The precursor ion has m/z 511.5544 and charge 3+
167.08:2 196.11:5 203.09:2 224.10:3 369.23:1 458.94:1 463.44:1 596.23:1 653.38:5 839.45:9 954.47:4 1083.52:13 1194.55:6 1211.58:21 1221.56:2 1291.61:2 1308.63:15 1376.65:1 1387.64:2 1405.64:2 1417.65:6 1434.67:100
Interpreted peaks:
369.23 y3 +PPR
653.38 y5 +QR
839.45 y7 +GE
954.47 y8 +D
1083.52 y9 +E
1211.58 y10 +Q
1308.63 y11 +P
1194.55 y10-NH3
1291.61 y11-NH3
224.10 b3-H3PO4
596.23 b6-H3PO4
Best candidate: GS[Phospho]PQEDGEQRPPR (confident, 99%)
Modified residues: phosphorylation on S2
Chemical formula: C58H94N21O26P
Calculated mass: 1531.6416 Da
Precursor error: -0.2 ppm
Intensity explained: 39%
Cleavages seen: 7 of 12
From protein: CSD domain-containing protein (A0A913XFC3)
Location: 189-201
Protein's organism: Exaiptasia diaphana
Observed mass: 1531.641 Da
Cleavage: one end was not made by the enzyme
Order not fixed by the main ion series: G1-S2, G7-E8, Q9-R10, P11-R13

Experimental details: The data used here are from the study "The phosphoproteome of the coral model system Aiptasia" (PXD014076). The sample originates from Exaiptasia diaphana. Experimental condition: material: whole anemones; extract: TiO2 phosphopeptide enrichment after high pH fractionation. Enzymatic digestion was performed using trypsin. Fragments with a clear isotope pattern were recalculated as singly charged ions.